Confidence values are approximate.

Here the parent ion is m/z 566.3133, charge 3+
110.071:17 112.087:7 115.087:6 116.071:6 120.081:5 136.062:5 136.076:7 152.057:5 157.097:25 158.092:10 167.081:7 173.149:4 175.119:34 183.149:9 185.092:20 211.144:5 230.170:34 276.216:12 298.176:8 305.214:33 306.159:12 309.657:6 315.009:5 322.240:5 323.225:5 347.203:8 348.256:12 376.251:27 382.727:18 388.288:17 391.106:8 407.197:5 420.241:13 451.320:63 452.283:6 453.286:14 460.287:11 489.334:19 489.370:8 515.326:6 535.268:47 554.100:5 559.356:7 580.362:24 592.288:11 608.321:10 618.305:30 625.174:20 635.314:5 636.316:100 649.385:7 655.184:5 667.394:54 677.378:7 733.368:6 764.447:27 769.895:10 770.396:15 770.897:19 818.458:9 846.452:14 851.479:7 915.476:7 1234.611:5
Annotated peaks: {"y1 +K(tmtpro)": 451.32, "y2 +E": 580.36, "y3 +S": 667.39, "y4 +P": 764.45, "y4++": 382.73, "y5 +S": 851.48, "b1 +(tmtpro)-D": 420.24, "b2 +D": 535.27, "b3 +T": 636.32, "b4 +P": 733.37, "b5 +L": 846.45, "y3-H2O": 649.39, "b3-H2O": 618.31, "b6-H2O": 915.48, "a3": 608.32, "a5": 818.46, "internal SP-CO": 157.10, "internal SP-H2O": 167.08, "internal PL-CO": 183.15, "internal SP": 185.09, "internal PL": 211.14, "internal PLS": 298.18, "whole tag": 305.21}
Suggested sequence: (tmtpro)-DDTPLSPSEK(tmtpro) [0.99]
Modifications: a TMTpro tag on the N-terminus and a TMTpro tag on K10; Elemental formula: C61[13C]14H123N13[15N]4O26; Calculated monoisotopic mass: 1695.9176 Da; Intensity explained: 55%; Bond coverage: 9 of 9; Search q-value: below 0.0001; From protein: Obscurin (OBSCN, Q5VST9); Protein's organism: Homo sapiens; Precursor neutral mass: 1695.918 Da

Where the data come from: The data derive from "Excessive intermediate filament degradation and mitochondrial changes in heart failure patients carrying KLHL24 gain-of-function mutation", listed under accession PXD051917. Sampled organism(s): Homo sapiens. Peptides were produced with trypsin as the protease. MS instrument: Orbitrap Exploris 480 | fragmentation: HCD.